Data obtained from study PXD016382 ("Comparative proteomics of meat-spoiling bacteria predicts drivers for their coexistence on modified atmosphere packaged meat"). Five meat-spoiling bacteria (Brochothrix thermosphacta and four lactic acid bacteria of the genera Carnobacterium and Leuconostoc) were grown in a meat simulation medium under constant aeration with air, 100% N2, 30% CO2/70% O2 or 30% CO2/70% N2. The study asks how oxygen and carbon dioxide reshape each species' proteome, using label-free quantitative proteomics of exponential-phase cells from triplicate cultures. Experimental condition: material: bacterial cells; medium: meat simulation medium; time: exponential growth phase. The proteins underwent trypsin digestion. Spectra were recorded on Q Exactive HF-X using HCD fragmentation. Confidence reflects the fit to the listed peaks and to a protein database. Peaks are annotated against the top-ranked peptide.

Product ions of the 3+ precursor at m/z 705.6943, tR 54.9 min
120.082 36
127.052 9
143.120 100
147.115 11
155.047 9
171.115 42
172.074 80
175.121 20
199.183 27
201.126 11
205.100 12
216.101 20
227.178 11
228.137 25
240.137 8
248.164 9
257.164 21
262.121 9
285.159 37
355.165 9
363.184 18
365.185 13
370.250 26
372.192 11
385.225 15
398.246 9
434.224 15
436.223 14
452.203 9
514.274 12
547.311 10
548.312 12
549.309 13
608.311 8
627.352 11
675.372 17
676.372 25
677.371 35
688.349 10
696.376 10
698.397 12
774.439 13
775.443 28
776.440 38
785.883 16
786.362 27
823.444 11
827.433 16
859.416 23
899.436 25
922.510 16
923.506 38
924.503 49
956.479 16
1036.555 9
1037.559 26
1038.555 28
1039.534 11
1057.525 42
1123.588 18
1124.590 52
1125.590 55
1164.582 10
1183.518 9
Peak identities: 120.082 (immonium F); 143.120 (a2); 147.115 (y1); 171.115 (b2); 228.137 (b3); 248.164 (y2); 257.164 (a4); 285.159 (b4); 370.250 (a5); 385.225 (y3); 398.246 (b5); 514.274 (y4); 627.352 (y5); 698.397 (y6); 785.883 (y14^2); 827.433 (y7); 859.416 (y15^2); 956.479 (y8); 1039.534 (y9-H2O); 1057.525 (y9)
Call: GLGGLFNAN(+0.98)NVTEEALEHTK
Confidence: 35%
Not ruled out: GLGGLFN(+0.98)ANNVTEEALEHTK (confidence 35%); GLGGLFNANN(+0.98)VTEEALEHTK (confidence 25%)
Positional isomers that this scan does not fully resolve.